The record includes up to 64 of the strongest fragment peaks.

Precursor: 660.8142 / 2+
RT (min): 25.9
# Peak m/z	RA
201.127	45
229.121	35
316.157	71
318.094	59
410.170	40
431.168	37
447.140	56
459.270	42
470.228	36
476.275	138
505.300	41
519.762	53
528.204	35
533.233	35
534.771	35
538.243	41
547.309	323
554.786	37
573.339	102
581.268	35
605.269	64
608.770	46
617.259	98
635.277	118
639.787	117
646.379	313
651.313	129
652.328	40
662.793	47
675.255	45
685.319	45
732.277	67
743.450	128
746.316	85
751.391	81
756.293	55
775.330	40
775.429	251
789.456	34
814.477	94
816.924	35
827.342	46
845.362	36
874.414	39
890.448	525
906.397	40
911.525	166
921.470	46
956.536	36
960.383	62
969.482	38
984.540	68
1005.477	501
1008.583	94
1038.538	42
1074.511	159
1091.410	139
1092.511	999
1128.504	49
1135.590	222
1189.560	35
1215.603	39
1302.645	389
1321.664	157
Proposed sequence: DLSDDEVADITK
Confidence in the match: very strong, 99%
Modified residues: none
Molecular formula: C54H89N13O25
Calculated monoisotopic mass: 1319.6093 Da
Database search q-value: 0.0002
From protein: 3-methyl-2-oxobutanoate hydroxymethyltransferase (AM587_10015201, W2HKY0)
Location: 189-200
Species: Phytophthora nicotianae
Precursor neutral mass: 1319.614 Da
Residues whose order the peaks leave open: D1-L2, I10-K12
Interpreted peaks:
y4 476.275
y5 547.309
y6 646.379
y7 775.429
y8 890.448
y9 1005.477
y10 1092.511
b2 229.121
b6 675.255
b8 845.362
b9 960.383
y10-H2O 1074.511
y10-NH3^2 538.243
b5-H2O 528.204
b7-H2O 756.293
b8-H2O 827.342
a2 201.127
int SDD 318.094
int SDDE 447.140

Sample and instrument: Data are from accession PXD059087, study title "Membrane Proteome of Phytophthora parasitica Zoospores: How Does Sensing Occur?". The sample originates from Phytophthora nicotianae. Recorded for this sample: material: zoospore flagella membrane fraction; time: zoospore stage; medium: V8 liquid medium, then 2% water agar for 7 days, zoospores released in water; extract: membrane-enriched (Mem-PER), SDS-PAGE gel band in-gel tryptic digest. Cleaved with trypsin. These spectra were measured on timsTOF Pro.